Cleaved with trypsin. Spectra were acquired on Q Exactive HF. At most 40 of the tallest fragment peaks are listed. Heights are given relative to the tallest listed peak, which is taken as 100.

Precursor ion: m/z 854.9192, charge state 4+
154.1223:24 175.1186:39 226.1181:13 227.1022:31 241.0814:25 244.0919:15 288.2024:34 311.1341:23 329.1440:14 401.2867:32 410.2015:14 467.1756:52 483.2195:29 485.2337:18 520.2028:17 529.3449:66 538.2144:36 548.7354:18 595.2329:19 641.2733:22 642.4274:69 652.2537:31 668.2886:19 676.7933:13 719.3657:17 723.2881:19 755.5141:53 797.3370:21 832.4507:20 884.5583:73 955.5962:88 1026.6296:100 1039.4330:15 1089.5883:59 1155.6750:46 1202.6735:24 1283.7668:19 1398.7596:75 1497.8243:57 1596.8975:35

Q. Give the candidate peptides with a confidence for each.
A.
1. [-17.0265]-QEEPAGGAEGGAEGGQGGAGAVVVDQEAAELLQLLR (firm, 98%)

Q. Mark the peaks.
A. 175.1186 y1 | 226.1181 int PAG | 227.1022 int EP | 241.0814 b2 | 244.0919 int DQ | 288.2024 y2 | 311.1341 int QEA-H2O | 329.1440 int QEA | 401.2867 y3 | 467.1756 b4 | 483.2195 int PAGGAE | 520.2028 b5-H2O | 529.3449 y4 | 538.2144 b5 | 595.2329 b6 | 642.4274 y5 | 652.2537 b7 | 723.2881 b8 | 755.5141 y6 | 884.5583 y7 | 955.5962 y8 | 1026.6296 y9 | 1155.6750 y10 | 1398.7596 y12 | 1497.8243 y13 | 1596.8975 y14